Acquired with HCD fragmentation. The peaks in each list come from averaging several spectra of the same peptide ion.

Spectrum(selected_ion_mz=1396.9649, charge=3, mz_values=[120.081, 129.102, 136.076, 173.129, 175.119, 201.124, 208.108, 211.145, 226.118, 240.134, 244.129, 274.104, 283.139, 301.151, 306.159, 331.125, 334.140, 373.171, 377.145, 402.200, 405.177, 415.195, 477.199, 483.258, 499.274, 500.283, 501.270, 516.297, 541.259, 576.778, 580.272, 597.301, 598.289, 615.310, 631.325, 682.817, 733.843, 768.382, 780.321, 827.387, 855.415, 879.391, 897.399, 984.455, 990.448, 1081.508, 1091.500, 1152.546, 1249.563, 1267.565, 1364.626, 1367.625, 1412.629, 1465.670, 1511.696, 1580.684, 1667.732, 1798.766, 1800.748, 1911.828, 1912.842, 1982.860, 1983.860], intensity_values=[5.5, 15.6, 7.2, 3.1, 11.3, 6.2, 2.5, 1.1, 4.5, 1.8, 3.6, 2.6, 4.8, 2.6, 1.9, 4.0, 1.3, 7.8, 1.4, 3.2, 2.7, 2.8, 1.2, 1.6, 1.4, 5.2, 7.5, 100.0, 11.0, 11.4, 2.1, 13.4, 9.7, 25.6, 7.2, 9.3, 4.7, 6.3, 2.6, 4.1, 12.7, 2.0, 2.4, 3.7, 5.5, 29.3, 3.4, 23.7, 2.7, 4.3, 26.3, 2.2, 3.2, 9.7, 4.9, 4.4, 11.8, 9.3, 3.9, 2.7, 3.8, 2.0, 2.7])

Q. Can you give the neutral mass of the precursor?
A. (m/z − 1.00728) × 3 = 4187.873 Da.

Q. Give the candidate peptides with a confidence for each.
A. VTGDKNPDYTGTYVFTNDFAALMSDTPDAPESHDPLMR
Confidence: 0.99
Runners-up: none

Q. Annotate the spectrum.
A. imm F (120.081); imm Y (136.076); a2 (173.129); y1 (175.119); b2 (201.124); int PL (211.145); b3-H2O (240.134); int DK (244.129); int TGD (274.104); int GDK (301.151); y2 (306.159); int TND (331.125); int DFA (334.140); b4 (373.171); int NDF (377.145); int TGDK (402.200); int DFAA (405.177); int GDKN (415.195); int PDYT (477.199); b5-H2O (483.258); y4-NH3 (499.274); b5 (501.270); y4 (516.297); y9²⁺ (541.259); y10²⁺ (576.778); b6-H2O (597.301); b6-NH3 (598.289); b6 (615.310); y5 (631.325); y12²⁺ (682.817); y6 (768.382); b8 (827.387); y7 (855.415); y8 (984.455); b9 (990.448); y9 (1081.508); b10 (1091.500); y10 (1152.546); b12 (1249.563); y11 (1267.565); y12 (1364.626); b13 (1412.629); y13 (1465.670); b14 (1511.696); y14 (1580.684); y15 (1667.732); y16 (1798.766)

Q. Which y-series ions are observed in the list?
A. y1, y2, y4, y5, y6, y7, y8, y9, y10, y11, y12, y13, y14, y15 and y16.

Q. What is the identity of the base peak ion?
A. The identity of the m/z 516.297 peak is y4: the last 4 residues (PLMR), charge 1+.

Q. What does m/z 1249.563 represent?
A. The ion b12 gives the peak at m/z 1249.563; it corresponds to the first 12 residues (VTGDKNPDYTGT), charge 1+.

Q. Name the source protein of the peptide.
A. Galactose-1-phosphate uridylyltransferase (galT, P09148), residues 61 to 98.